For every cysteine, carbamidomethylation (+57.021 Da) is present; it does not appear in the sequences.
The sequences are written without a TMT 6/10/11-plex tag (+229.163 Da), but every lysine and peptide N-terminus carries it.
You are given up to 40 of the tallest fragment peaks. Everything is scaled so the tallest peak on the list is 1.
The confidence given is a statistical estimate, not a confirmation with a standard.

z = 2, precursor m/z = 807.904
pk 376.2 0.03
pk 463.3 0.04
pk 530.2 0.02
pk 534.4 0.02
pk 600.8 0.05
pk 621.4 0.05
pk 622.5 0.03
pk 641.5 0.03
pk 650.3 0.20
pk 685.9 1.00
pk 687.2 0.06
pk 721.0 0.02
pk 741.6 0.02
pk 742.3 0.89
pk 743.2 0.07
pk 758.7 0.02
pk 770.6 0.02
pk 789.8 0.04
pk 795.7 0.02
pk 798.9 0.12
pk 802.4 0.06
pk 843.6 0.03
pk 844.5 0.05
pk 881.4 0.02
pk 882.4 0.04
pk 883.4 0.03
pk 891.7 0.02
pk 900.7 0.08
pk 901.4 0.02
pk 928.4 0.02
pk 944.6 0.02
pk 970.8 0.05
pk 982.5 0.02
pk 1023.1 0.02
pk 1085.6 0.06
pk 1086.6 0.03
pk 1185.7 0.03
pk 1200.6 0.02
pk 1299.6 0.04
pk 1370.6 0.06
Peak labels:
mz,ion
687.2,b4
802.4,b5
1085.6,b8
1200.6,b9
1299.6,b10
1370.6,b11
641.5,y6-H2O
881.4,b6-H2O
882.4,b6-NH3
798.9,precursor-H2O 2+
1086.6,b8 13C
Leading candidate: DVNEDPGEDVALL
Certainty: 0.90
Other possibilities: -
Modified residues: only the fixed ones
Formula: C66[13C]4H112N15[15N]O27
Calculated mass: 1613.7987 Da
Share of listed intensity explained: 16%
Cleavages seen: 6 of 12
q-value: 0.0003
Source protein: BRISC and BRCA1-A complex member 2 (Babam2, Q6P7Q1)
Residues: 191-203
Taxon: Rattus norvegicus
Measured neutral mass: 1613.793 Da
Cleavage: one end was not made by the enzyme

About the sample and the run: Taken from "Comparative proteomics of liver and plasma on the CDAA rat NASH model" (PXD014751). This one is from Rattus norvegicus. Sample conditions: strain: Han Wistar (RjHan:WI); time: 12 weeks on diet; diet: CDAA and CSAA animals mixed in one TMT plex. Digestion was done with trypsin. Which instrument and fragmentation? Orbitrap Fusion Lumos and CID. Expect fragment mass errors of up to 0.5 m/z.